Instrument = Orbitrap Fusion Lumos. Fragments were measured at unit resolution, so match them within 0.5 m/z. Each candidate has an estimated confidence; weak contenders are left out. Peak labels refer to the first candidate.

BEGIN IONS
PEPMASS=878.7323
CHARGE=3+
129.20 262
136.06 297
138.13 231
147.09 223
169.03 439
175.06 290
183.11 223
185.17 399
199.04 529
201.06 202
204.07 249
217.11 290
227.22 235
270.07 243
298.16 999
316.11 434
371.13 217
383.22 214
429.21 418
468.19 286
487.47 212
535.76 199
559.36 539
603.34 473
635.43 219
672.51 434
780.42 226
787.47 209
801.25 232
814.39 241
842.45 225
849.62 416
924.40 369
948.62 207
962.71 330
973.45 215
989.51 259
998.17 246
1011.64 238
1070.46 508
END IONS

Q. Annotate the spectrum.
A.
298.16	b3-H2O
559.36	y5
199.04	b2-H2O
316.11	b3
672.51	y6
429.21	b4
849.62	y15++
924.40	y8 or b16++
175.06	y1
217.11	b2
989.51	b18-H3PO4++
1011.64	y9
780.42	a7
635.43	y11++
787.47	y7
948.62	y17-H3PO4++

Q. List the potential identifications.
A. DTVIIVS(ph)EPSEDEESHDLPSVTR
Estimated probability: 90%
Not ruled out: DTVIIVSEPS(ph)EDEESHDLPSVTR 5%
Positional isomers that this scan does not fully resolve.

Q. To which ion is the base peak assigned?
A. m/z 298.16 is b3-H2O: the first 3 residues (DTV), charge 1+ after loss of water.